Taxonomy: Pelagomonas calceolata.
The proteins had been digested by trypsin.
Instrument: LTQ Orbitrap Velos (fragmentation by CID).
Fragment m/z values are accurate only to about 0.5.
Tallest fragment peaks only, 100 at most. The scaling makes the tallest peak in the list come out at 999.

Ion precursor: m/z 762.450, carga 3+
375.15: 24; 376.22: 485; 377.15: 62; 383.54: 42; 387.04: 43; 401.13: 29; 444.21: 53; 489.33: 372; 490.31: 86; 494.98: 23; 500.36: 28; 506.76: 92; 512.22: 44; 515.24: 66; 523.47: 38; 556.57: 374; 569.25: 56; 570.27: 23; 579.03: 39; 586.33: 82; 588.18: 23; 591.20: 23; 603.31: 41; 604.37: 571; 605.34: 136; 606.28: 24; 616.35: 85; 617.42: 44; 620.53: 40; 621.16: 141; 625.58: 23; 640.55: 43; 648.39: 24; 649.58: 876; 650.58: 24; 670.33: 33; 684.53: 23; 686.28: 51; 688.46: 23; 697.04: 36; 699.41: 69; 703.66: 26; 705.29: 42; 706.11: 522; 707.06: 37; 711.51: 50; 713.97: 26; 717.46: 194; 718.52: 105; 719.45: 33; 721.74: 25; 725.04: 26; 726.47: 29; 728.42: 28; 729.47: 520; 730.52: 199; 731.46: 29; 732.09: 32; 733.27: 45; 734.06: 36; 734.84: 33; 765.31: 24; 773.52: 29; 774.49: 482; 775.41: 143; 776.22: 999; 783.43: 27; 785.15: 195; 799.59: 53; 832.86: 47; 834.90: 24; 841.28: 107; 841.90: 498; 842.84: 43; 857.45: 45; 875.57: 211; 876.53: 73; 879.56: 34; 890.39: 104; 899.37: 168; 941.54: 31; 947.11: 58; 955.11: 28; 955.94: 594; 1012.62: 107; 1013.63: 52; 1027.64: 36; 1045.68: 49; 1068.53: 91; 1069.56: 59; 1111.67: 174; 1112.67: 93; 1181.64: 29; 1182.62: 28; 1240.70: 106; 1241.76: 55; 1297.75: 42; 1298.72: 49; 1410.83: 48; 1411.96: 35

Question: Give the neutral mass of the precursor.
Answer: 2284.328 Da. Working: subtract the proton mass 1.00728 from the m/z, then multiply by 3.

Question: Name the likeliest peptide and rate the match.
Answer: [+229.1629]-TIATLPDAVEGLTGLDLK[+229.1629] (99%)

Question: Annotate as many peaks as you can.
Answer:
376.22 → y1
377.15 → y1 13C
444.21 → b2
489.33 → y2
490.31 → y2 13C
506.76 → b8++
556.57 → b9++
586.33 → y3-H2O
604.37 → y3
605.34 → y3 13C
616.35 → b4
617.42 → b4 13C
621.16 → b10++
649.58 → b11++
699.41 → y4-H2O
706.11 → b12++
717.46 → y4
718.52 → y4 13C
729.47 → b5
774.49 → y5
775.41 → y5 13C
776.22 → b14-H2O++
785.15 → b14++
841.90 → b15++
875.57 → y6
876.53 → y6 13C
899.37 → b16++
941.54 → b7
955.94 → b17++
1012.62 → b8
1013.63 → b8 13C
1027.64 → y8-H2O
1045.68 → y8
1111.67 → b9
1112.67 → b9 13C
1240.70 → b10
1241.76 → b10 13C
1297.75 → b11
1410.83 → b12
1411.96 → b12 13C

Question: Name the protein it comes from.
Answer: Band 7 domain-containing protein (PCAL00307_LOCUS4880, A0A7S3ZP35), residues 445 to 462.